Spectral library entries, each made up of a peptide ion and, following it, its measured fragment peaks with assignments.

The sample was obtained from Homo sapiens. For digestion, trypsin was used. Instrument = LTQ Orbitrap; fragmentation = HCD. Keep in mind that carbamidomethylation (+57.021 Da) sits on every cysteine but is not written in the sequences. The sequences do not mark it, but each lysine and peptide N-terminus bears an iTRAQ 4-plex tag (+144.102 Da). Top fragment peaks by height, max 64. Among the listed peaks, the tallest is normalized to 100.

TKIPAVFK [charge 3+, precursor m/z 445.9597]
101.087 4
103.054 7
110.071 10
120.081 6 imm. F
127.590 8
129.102 3
130.065 24
132.081 13
135.074 4
141.066 3
141.102 6 int(PA-CO)
145.107 38 tag ion
159.091 5
163.118 9
167.093 12
169.034 3
169.097 6 int(PA)
170.060 5
175.119 5
179.064 6
218.159 14 a1
223.667 4
228.180 9
245.681 16
246.154 6 b1
246.194 5
259.678 16 b2++
270.123 4
274.187 3 y1-NH3
280.178 4
288.203 4
291.213 63 y1
301.198 16
302.223 35
316.221 19 b3++
330.224 3
358.291 5
359.028 10
360.029 22
361.025 11
364.747 6 b4++
374.250 7
386.265 9
388.268 4
400.266 22 b5++
422.219 4
435.803 7
438.282 100 y2
449.801 4 b6++
459.339 10
460.267 4
469.323 6
477.294 10
487.334 7
514.298 5
518.350 9 b2
537.350 28 y3
591.337 4
596.386 12
603.440 5 a3
608.387 18 y4
631.435 13 b3
705.440 33 y5
799.524 3 b5
How sure: 0.99

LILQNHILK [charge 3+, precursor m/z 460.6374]
145.109 15 tag ion
162.066 1
172.051 2
178.134 3
189.077 3
190.061 7
199.181 1
207.088 4
217.072 1
218.056 2
223.156 2 int(HI-CO)
224.114 1 int(NH-CO)
228.183 2
230.198 4 a1
235.083 3
246.193 3
251.151 1 int(HI)
252.109 1 int(NH)
258.194 8 b1
274.189 2 y1-NH3
291.215 43 y1
301.199 2
317.136 1
318.120 3
335.147 2
346.114 1
346.224 2
358.714 2
363.142 1
370.295 1
371.278 12 b2
386.289 2 y2-H2O
401.241 3
403.298 2
404.299 100 y2
409.262 2
409.754 15
414.284 2
418.268 3
423.752 2 b6-NH3++
432.265 3 b6++
439.771 1
440.263 1 y6-NH3++
448.231 2
454.963 5 parent-NH3+++
456.367 4 a3
484.362 12 b3
496.804 1 y7-NH3++
501.389 4
505.318 1 y7++
517.383 25 y3
561.315 2
584.427 2 a4
609.889 1
612.421 13 b4
618.402 1
654.443 4 y4
674.400 2
681.444 1
698.469 2 a5
709.439 2 b5-NH3
726.464 15 b5
768.486 1 y5
846.497 2 b6-NH3
How sure: 0.99

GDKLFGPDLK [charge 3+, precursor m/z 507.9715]
101.088 14
103.054 14
110.071 5
120.081 17 imm. F
132.081 5
145.109 32 tag ion
167.093 5
175.119 8
202.131 7 b1
228.183 11
245.173 7
246.193 9
291.215 98 y1
295.181 22 b3++
301.199 8
317.158 40 b2
337.725 34
351.723 23 b4++
352.143 16
358.293 5
362.253 17
366.140 6
388.269 7
402.247 5
404.299 100 y2
409.254 6
411.260 45
412.705 25
425.257 22 b5++
432.223 6
434.288 8
437.258 9
438.285 23
445.253 9 b6-NH3++
449.285 5
452.164 48
453.768 22 b6++
462.282 11
466.768 12
469.267 21
473.286 6
475.336 6
502.298 6 b7++
519.326 14 y3
524.282 5
540.327 5
545.353 5
559.807 28 b8++
582.811 5
587.351 9
589.354 7 b3
590.365 5
603.379 15 y8++
616.381 15 y4
616.779 16
617.282 19
633.846 5
639.816 5
671.461 5
673.401 27 y5
689.403 28
690.394 26
702.440 8 b4
820.471 6 y6
How sure: 0.99

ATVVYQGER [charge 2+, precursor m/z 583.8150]
101.088 13
103.054 11
110.071 10
112.086 8 imm. R-NH3
120.081 13
136.076 20 imm. Y
139.086 8
141.065 9
143.081 22
145.108 29 tag ion
155.081 9
158.092 19 y1-NH3
167.081 10
171.076 19
175.119 27 y1
188.151 11 a1
216.145 18 b1
224.102 9
242.113 8
291.215 61
299.183 17 b2-H2O
317.193 18 b2
344.240 24
348.236 18
361.182 7 y3
362.253 45
370.255 17
372.235 29
374.178 8
374.214 12
388.266 33 a3
398.250 18 b3-H2O
402.248 17
416.261 35 b3
420.257 8
431.200 9
431.236 35
440.261 9
459.306 18
471.231 7 y4-H2O
475.725 7
487.335 10 a4
488.222 60
489.239 11 y4
515.330 25 b4
516.330 28
523.284 7
544.283 100
574.811 25 parent-H2O++
643.281 12
646.353 13
650.383 15
652.305 53 y5
678.394 8 b5
678.893 11
706.317 8
722.409 10
748.367 14
751.373 51 y6
755.341 25
829.457 12
850.444 16 y7
951.483 19 y8
1022.524 23
How sure: 0.99

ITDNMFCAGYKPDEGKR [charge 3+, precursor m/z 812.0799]
101.088 42
103.054 25
110.071 45
119.049 10
120.081 47 imm. F
122.071 13
125.071 10
127.086 11
129.065 12
129.102 11
130.065 20
130.086 9
132.080 20
136.075 24 imm. Y
139.050 11
141.066 9
141.102 21
142.086 14
143.081 20
143.117 13
145.109 75 tag ion
148.880 12
153.065 13
158.092 18 y1-NH3
163.119 22
167.093 48
169.097 12
171.076 15
175.119 36 y1
181.097 10
193.097 12
195.076 12
195.112 11
226.118 11
227.102 10
228.182 16
258.192 13 b1
290.146 13
291.216 100
301.199 14
348.236 15
378.246 14
388.267 23
402.246 21
404.300 21
429.021 12
465.279 22
469.214 15
474.269 69 b3
504.337 47 y3
559.340 9
588.311 32 b4
615.370 16 y4-H2O
633.379 73 y4
653.328 10
671.399 12
679.408 11
691.355 10 a5
719.349 21 b5
730.700 16
796.889 10
807.073 19
845.458 12 y6
846.463 16
How sure: 0.99

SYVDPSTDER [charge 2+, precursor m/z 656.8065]
101.088 9
110.071 5
127.086 5
136.076 5 imm. Y
139.086 6
141.102 8
143.081 20
145.108 12 tag ion
154.061 4
155.081 9
158.092 7 y1-NH3
167.081 4
169.097 8
171.076 23
175.119 26 y1
183.076 4
202.135 4
204.146 4 a1
224.103 4
226.118 7
232.141 7 b1
238.118 3
242.113 6
252.098 5
268.129 3
269.124 4
286.152 6 y2-H2O
287.135 9 y2-NH3
291.215 28
303.180 6
304.161 45 y2
331.175 10
345.188 3
348.235 11
357.141 7
362.253 14
367.211 4 a2
395.205 10 b2
419.275 21
438.198 6
445.289 3
455.239 6
466.279 16 a3
483.232 20
494.274 14 b3
501.244 26
503.217 6
503.247 9
516.326 15
518.801 4
532.323 56
573.348 6
590.327 12
609.300 66 b4
628.342 6
629.264 4
686.306 5 y6-H2O
704.320 100 y6
717.396 4
726.356 3
750.354 8
760.338 4
768.365 11
819.349 5 y7
How sure: 0.99